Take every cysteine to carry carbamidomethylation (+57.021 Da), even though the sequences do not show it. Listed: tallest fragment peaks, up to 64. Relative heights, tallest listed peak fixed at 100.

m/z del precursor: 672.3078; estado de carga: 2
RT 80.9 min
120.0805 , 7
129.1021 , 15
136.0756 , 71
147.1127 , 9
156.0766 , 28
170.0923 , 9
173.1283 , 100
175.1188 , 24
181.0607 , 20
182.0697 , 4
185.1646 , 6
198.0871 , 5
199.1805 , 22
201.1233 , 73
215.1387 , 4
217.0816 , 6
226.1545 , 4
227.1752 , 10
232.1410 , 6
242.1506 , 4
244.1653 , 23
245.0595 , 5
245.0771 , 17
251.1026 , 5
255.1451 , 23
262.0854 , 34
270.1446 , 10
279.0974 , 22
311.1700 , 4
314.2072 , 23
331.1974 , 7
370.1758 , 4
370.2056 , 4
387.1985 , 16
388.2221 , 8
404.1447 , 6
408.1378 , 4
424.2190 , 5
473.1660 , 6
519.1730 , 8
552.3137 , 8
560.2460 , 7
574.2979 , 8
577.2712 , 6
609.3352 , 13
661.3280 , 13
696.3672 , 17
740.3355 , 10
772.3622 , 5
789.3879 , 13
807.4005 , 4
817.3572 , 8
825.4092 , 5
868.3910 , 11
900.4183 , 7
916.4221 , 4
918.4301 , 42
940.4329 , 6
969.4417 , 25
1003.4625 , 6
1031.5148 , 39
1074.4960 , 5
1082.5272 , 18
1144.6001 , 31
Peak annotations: 175.1188 y1; 387.1985 y3; 577.2712 y4; 740.3355 y5; 868.3910 y6; 969.4417 y7; 1082.5272 y8; 262.0854 b2; 370.1758 y3-NH3; 560.2460 y4-NH3; 198.0871 b2-CH4SO; 245.0595 b2-NH3; 311.1700 b3-CH4SO; 136.0756 immonium Y
Likeliest peptide: NM[Oxidation]ITQYW[Trp->Kynurenin]PDR (0.90)
Chemical formula: C58H86N16O19S
Calculated monoisotopic mass: 1342.5976 Da
Precursor mass error: +2.6 ppm
Protein: Importin-7 (IPO7, O95373)
Residues: 62-71

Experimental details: The sample analysed here came from Homo sapiens. Recorded for this sample: strain: MOLM-14; material: cells; genotype: NRAS G12C; extract: multiplexed kinase inhibitor bead enrichment. Digestion enzyme: trypsin. Instrument = Q Exactive HF; fragmentation = HCD.